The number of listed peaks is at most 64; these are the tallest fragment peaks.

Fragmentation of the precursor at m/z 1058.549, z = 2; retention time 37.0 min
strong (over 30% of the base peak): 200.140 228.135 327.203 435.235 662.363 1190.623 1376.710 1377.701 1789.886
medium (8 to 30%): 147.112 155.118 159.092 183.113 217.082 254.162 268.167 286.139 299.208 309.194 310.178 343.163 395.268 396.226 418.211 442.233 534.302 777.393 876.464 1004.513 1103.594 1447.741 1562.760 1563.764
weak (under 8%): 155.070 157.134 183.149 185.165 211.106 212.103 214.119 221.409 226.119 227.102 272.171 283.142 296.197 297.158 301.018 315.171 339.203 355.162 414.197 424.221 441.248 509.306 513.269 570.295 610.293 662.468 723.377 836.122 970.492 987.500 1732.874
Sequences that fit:
* NLVGGIDAWSVQVDGAVPRY (confidence 99%)
Modifications: none
Molecular formula: C95H146N26O29
Bonds covered: 15 of 19
Protein match: Putative Thiosulfate sulfurtransferase GlpE (NITMOv2_4164, A0A0K2GI61)
Position in protein: 87-106
Stretches of unproven order: N1-L2, G15-A16, P18-Y20
Fragment ions: 159.092 -> immonium W, 200.140 -> a2, 211.106 -> b2-NH3, 214.119 -> internal VGG, 228.135 -> b2, 254.162 -> internal PR, 268.167 -> internal AVP, 286.139 -> internal GID, 299.208 -> a3, 309.194 -> b3-H2O, 310.178 -> b3-NH3, 327.203 -> b3, 343.163 -> internal QVD, 418.211 -> y3-NH3, 424.221 -> b5-NH3, 435.235 -> y3, 441.248 -> b5, 442.233 -> internal VQVD, 534.302 -> y4, 662.363 -> y6, 723.377 -> b8-NH3, 777.393 -> y7, 876.464 -> y8, 987.500 -> y9-NH3, 1004.513 -> y9, 1103.594 -> y10, 1190.623 -> y11, 1376.710 -> y12, 1447.741 -> y13, 1562.760 -> y14, 1563.764 -> y14 isotope, 1732.874 -> y16, 1789.886 -> y17

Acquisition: Sample organism: Nitrospira moscoviensis. Sample details: strain: M-1; genome: NZ_CP011801.1; material: cells; medium: NOB mineral salts medium with nitrite; setting: membrane bioreactor, steady state; extract: membrane protein fraction (DDM solubilised). The sample was digested using trypsin. For these measurements the instrument was Q Exactive.